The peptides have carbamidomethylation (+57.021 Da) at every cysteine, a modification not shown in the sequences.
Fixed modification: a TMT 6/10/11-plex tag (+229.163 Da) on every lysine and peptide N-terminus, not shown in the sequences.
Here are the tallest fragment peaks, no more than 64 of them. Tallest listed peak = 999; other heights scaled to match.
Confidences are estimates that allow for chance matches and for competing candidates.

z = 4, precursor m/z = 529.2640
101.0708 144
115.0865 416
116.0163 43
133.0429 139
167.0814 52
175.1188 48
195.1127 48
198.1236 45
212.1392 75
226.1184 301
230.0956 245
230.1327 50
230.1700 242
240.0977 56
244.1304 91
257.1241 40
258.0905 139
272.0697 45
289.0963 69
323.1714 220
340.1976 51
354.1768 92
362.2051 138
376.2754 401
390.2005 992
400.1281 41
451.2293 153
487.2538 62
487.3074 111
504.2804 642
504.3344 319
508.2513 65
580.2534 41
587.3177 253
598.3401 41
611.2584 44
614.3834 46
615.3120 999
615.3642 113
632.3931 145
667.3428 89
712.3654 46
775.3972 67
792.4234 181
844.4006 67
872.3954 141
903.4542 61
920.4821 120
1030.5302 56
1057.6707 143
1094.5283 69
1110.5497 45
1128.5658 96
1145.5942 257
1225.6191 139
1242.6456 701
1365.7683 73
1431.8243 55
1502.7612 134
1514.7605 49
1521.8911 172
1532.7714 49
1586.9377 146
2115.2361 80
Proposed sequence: CPQPCPPQQCQQK
Confidence: 0.99
Mods: only the fixed ones | Elemental formula: C82[13C]8H146N24[15N]2O26S3 | Mass error: -0.2 ppm | Intensity explained: 72% | Observed mass: 2113.027 Da
Identified fragments: y1 = 376.2754, y2 = 504.3344, y3 = 632.3931, y4 = 792.4234, y5 = 920.4821, y7 = 1145.5942, y8 = 1242.6456, b1 = 390.2005, b2 = 487.2538, b3 = 615.3120, b4 = 712.3654, b5 = 872.3954, y2-NH3 = 487.3074, y3-H2O = 614.3834, y3-NH3 = 615.3642, y4-NH3 = 775.3972, y5-NH3 = 903.4542, y7-NH3 = 1128.5658, y8-NH3 = 1225.6191, a1 = 362.2051, a3 = 587.3177, a5 = 844.4006, int PP = 195.1127, int PQ-CO = 198.1236, int PQ = 226.1184, int PC-CO = 230.0956, int QQ = 257.1241, int PC = 258.0905, int QC = 289.0963, int PQP = 323.1714, int PQQ = 354.1768, int PPQQ = 451.2293, int PQPCP = 580.2534, int PPQQC = 611.2584, immonium Q = 101.0708, immonium C(cam) = 133.0429, intact tag = 230.1700

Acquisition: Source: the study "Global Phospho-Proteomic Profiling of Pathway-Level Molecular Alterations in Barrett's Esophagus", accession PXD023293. Species: Homo sapiens. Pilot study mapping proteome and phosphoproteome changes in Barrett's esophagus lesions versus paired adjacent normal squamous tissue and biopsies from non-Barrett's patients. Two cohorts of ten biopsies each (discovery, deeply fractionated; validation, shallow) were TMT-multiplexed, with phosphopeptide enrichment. Sample conditions: material: esophageal biopsy; multiplexed: Barrett's esophagus, paired adjacent normal and non-Barrett's control biopsies. The sample was digested using trypsin. Acquired on Q Exactive HF-X. Multiply charged fragments may be listed at their singly charged m/z, since the data were charge-deconvoluted.